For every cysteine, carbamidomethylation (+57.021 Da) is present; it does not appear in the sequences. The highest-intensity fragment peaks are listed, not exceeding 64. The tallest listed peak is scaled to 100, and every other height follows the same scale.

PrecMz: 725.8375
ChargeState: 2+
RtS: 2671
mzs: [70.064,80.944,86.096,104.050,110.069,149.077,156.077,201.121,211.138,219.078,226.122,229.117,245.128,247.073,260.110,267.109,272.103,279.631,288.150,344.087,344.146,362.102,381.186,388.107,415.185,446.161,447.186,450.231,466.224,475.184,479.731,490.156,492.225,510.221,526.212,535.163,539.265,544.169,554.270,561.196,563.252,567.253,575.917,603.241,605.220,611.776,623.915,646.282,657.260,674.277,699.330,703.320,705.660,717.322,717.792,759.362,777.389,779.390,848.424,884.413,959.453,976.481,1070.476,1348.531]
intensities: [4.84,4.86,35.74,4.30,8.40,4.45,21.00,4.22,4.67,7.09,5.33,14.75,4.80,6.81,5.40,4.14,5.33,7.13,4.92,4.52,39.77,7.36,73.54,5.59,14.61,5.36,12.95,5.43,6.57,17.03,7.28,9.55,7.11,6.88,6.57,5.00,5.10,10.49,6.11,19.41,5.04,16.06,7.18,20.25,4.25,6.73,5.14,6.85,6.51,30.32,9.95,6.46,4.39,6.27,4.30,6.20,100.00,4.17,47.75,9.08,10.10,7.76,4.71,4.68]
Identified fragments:
156.077: y1
381.186: y3
510.221: y4
567.253: y5
777.389: y7
848.424: y8
976.481: y9
554.270: y10 2+
611.776: y11 2+
229.117: b2
344.146: b3
475.184: b4
603.241: b5
674.277: b6
884.413: b8
1070.476: b10
267.109: y2-NH3
492.225: y4-H2O
959.453: y9-NH3
479.731: y9-H2O 2+
657.260: b6-NH3
201.121: a2
447.186: a4
646.282: a6
717.322: p-NH3 2+
219.078: int. DM-CO
247.073: int. DM
362.102: int. DDM
490.156: int. DDMQ
70.064: imm(P)
86.096: imm(L/I)
104.050: imm(M)
110.069: imm(H)
Proposed peptides:
  IDDMQAPIGEPQH [99%]
Calculated monoisotopic mass: 1449.6558 Da; Matched intensity: 74%; Measured neutral mass: 1449.660 Da; Residues whose order the peaks leave open: I1-D2, P7-I8, P11-Q12

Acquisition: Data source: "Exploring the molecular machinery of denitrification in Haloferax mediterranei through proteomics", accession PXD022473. Organism(s): Haloferax mediterranei ATCC 33500. Sample conditions: strain: R-4 (ATCC 33500); material: membrane fraction (detergent micelles); genotype: wild type; treatment: anaerobic with 50 mM nitrate (denitrifying); time: 6 days anaerobic incubation; medium: 20% salt water with 0.5% yeast extract; extract: Triton X-100 solubilised membrane proteins; method: reversed-phase peptide LC, positive ESI QTOF, Auto MS/MS. The sample was digested using trypsin. The experiment used CID for fragmentation.